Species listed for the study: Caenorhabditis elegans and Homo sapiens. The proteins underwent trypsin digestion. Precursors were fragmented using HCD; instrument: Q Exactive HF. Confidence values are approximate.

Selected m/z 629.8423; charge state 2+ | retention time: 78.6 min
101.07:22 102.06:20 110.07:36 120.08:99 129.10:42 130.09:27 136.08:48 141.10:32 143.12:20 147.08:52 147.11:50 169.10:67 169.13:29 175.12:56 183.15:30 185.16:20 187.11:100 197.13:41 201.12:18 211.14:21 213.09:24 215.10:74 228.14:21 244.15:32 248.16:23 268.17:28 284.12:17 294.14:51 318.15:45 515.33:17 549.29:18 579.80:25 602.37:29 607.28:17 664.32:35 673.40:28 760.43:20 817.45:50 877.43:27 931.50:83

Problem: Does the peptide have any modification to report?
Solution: Modifications to report: none.

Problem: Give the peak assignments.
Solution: 175.12 = y1; 187.11 = a2; 215.10 = b2; 515.33 = y5; 602.37 = y6; 673.40 = y7; 760.43 = y8; 817.45 = y9; 931.50 = y10

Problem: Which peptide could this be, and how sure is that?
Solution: DVINGSASGIVAR - firm